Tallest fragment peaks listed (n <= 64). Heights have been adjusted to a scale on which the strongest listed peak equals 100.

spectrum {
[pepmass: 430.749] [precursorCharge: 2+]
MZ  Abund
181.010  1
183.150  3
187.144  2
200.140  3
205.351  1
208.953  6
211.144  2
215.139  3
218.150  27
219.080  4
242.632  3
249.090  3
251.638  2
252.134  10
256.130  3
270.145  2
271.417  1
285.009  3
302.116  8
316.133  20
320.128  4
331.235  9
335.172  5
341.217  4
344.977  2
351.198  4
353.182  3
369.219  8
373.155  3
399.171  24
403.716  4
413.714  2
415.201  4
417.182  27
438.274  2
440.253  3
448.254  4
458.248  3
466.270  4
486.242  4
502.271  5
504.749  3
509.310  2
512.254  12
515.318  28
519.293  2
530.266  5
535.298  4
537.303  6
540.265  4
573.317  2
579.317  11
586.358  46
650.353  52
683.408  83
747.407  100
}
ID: IPAM(+15.99)TIAK, secure
Mods: oxidation on M4; Matched intensity: 76%; Cleavages seen: 5 of 7; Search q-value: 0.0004; Protein match: 60 kDa heat shock protein, mitochondrial (HSPD1, P10809); Position in protein: 474-481; Measured neutral mass: 859.483 Da; Order taken from the database: M4-T5, A7-K8
Matched peaks: 747.407 is y7; 683.408 is y7-CH4SO; 650.353 is y6; 586.358 is y6-CH4SO; 515.318 is y5-CH4SO; 417.182 is int PAM(+15.99)T; 218.150 is y2; 316.133 is int PAM(+15.99); 512.254 is b5-H2O; 579.317 is y5; 331.235 is y3; 302.116 is int AM(+15.99)T-H2O; 530.266 is b5; 502.271 is a5; 320.128 is int AM(+15.99)T; 466.270 is b5-CH4SO; 183.150 is a2; 200.140 is y2-H2O; 211.144 is b2

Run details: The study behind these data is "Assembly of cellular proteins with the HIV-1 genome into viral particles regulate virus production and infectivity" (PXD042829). Sample origin: Homo sapiens. The sample: strain: SupT1; material: Flag immunoprecipitate from cell lysate. Digestion of the proteins employed trypsin. MS/MS acquired on Q Exactive. The software merged each recognised isotope cluster into one peak at charge 1.